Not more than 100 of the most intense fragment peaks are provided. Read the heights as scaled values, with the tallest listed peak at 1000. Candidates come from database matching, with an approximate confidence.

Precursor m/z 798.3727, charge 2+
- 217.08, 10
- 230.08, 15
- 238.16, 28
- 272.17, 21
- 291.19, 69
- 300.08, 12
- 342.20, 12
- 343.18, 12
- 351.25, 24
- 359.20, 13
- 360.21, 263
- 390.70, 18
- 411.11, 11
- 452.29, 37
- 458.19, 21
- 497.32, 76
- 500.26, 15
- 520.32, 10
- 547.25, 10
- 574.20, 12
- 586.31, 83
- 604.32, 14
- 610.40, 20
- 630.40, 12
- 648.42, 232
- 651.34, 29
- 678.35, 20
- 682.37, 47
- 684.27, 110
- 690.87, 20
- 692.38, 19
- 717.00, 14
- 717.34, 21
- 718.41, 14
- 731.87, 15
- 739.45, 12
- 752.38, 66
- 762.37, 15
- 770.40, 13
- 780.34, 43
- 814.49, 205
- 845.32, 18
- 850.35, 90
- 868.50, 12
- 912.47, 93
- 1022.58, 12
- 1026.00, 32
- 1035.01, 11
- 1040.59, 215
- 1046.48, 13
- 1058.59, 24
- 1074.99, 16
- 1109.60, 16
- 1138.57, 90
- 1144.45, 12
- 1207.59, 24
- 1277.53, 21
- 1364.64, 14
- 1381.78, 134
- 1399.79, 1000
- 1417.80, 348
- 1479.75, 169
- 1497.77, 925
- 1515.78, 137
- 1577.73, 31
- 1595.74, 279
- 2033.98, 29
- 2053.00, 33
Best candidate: R[Label:13C(6)]QS[Phospho]PEPS[Phospho]PVTLGR[Label:13C(6)]
Confidence: 0.99
Runners-up: none close
Chemical formula: C48[13C]12H104N20O26P2; Calculated mass: 1594.7308 Da; Matched intensity: 34%; From protein: Bromodomain adjacent to zinc finger domain protein 1A (BAZ1A, Q9NRL2); Neutral mass: 1594.731 Da; Residues the ladder does not order: R1-Q2, P4-E5, P6-S7, P8-V9, G12-R13
Labelled peaks: 1595.74 [precursor]; 360.21 [b3-H3PO4]; 648.42 [y6]; 1040.59 [y10-H3PO4]; 814.49 [y8-H3PO4]; 684.27 [b5]; 912.47 [y8]; 1138.57 [y10]; 850.35 [b7-H3PO4]; 586.31 [b5-H3PO4]; 291.19 [b2]; 452.29 [y4]; 238.16 [y2]; 351.25 [y3]; 1207.59 [y11-H3PO4]; 458.19 [b3]; 1046.48 [b9-H3PO4]; 630.40 [y6-H2O]; 1144.45 [b9]

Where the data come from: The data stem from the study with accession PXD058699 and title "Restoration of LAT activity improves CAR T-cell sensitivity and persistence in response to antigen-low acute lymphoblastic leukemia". Organism: Homo sapiens. Protease for the digest: trypsin. Measurements were performed with Q Exactive HF-X as the instrument. Where isotope peaks gave a fragment's charge, it was converted to its singly charged m/z.